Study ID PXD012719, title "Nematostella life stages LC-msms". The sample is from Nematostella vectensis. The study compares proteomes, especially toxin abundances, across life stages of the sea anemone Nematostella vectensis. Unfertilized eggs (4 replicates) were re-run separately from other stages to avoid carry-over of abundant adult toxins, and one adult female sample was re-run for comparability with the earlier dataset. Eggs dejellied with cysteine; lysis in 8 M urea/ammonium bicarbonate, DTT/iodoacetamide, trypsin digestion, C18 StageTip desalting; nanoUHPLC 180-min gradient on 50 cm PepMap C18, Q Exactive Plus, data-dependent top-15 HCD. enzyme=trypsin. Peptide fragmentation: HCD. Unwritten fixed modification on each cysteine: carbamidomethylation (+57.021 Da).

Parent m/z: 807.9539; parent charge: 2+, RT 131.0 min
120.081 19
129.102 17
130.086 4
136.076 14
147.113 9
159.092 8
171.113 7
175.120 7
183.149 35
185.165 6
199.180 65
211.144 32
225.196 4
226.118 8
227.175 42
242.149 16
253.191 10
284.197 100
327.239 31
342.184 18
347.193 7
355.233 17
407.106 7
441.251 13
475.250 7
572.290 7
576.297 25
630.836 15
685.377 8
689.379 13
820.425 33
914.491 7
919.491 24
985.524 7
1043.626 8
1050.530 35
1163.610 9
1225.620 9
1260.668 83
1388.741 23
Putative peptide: LLGAPIMVMLTQAEK
Confidence in the match: 0.99
Theoretical neutral mass: 1613.8885 Da | Precursor mass error: +3.0 ppm | Intensity explained: 84% | Precursor neutral mass: 1613.893 Da | Stretches of unproven order: A13-E14
Explained peaks: 147.113 -> y1 | 347.193 -> y3 | 475.250 -> y4 | 576.297 -> y5 | 689.379 -> y6 | 820.425 -> y7 | 919.491 -> y8 | 1050.530 -> y9 | 1163.610 -> y10 | 1260.668 -> y11 | 630.836 -> y11(2+) | 227.175 -> b2 | 284.197 -> b3 | 355.233 -> b4 | 129.102 -> y1-18 | 130.086 -> y1-17 | 199.180 -> a2 | 327.239 -> a4 | 171.113 -> int(LG) | 183.149 -> int(PI-28) | 211.144 -> int(PI) | 226.118 -> int(GAP) | 242.149 -> int(LGA) | 342.184 -> int(PIM) | 441.251 -> int(PIMV) | 572.290 -> int(PIMVM) | 685.377 -> int(PIMVML)